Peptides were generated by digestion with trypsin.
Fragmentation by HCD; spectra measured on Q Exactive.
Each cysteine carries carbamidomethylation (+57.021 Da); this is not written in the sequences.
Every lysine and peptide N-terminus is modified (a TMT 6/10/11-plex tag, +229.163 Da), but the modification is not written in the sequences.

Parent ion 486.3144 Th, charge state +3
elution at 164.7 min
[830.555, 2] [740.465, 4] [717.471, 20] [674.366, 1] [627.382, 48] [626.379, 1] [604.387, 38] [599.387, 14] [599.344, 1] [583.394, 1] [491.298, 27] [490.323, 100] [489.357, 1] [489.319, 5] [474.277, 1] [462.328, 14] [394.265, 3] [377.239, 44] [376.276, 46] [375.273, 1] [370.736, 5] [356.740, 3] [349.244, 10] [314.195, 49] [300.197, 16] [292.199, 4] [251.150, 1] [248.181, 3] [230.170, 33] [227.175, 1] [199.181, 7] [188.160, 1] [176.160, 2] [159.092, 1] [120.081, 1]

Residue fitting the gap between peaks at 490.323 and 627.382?
The gap amounts to 137.059; the matching residue is histidine (H) at residue mass 137.059.

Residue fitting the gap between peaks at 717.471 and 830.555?
Gap of 113.084 observed, consistent with residue mass 113.084 for leucine or isoleucine (L/I).

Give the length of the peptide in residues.
Its length is 8 residues.

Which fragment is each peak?
120.08 immonium F | 199.18 internal-LL-CO | 227.18 internal-LL | 230.17 tag ion | 251.15 internal-LH | 314.20 b3++ | 349.24 a1 | 370.74 b4++ | 376.28 y1 | 377.24 b1 | 462.33 a2 | 474.28 y2-NH3 | 490.32 b2 | 491.30 y2 | 599.39 a3 | 604.39 y3 | 627.38 b3 | 717.47 y4 | 740.47 b4 | 830.56 y5

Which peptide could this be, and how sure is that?
FLHLLLDK
Chance of being right: 99%